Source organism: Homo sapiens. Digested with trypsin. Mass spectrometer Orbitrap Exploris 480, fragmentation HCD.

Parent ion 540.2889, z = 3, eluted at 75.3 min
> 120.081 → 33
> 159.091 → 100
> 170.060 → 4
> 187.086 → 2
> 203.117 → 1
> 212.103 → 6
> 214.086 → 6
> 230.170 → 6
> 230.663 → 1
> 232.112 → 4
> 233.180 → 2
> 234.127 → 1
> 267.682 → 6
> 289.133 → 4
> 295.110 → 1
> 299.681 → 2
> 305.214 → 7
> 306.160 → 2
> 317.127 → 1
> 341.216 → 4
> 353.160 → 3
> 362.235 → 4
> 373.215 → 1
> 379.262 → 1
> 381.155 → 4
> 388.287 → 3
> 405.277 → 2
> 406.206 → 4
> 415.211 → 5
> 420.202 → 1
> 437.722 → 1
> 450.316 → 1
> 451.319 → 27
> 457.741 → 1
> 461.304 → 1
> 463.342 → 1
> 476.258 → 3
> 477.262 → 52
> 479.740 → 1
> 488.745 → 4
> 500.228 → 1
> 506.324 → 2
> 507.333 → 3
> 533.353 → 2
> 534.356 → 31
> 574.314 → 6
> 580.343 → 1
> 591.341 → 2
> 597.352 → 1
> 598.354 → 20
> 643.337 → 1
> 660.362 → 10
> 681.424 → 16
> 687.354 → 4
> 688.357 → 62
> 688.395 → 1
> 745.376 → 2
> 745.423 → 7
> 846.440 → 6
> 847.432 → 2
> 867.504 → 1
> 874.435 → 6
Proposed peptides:
  (tmtpro)-GDPNWFM(ox)K(tmtpro) | near certain
Molecular formula: C62[13C]14H113N13[15N]4O19S
Calculated monoisotopic mass: 1617.8470 Da
Precursor error: -1.3 ppm
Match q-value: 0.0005
Protein's organism: Homo sapiens
Precursor neutral mass: 1617.845 Da
Fragment ions:
| m/z | ion |
|---|---|
| 451.319 | y1 |
| 598.354 | y2 |
| 299.681 | y2^2 |
| 745.423 | y3 |
| 373.215 | y3^2 |
| 362.235 | b1 |
| 477.262 | b2 |
| 574.314 | b3 |
| 688.357 | b4 |
| 874.435 | b5 |
| 534.356 | y2-CH4SO |
| 580.343 | y2-H2O |
| 267.682 | y2-CH4SO^2 |
| 681.424 | y3-CH4SO |
| 341.216 | y3-CH4SO^2 |
| 867.504 | y4-CH4SO |
| 457.741 | y4-NH3^2 |
| 660.362 | a4 |
| 846.440 | a5 |
| 212.103 | int(PN) |
| 295.110 | int(FM(ox)) |
| 120.081 | imm F |
| 159.091 | imm W |
| 305.214 | intact tag |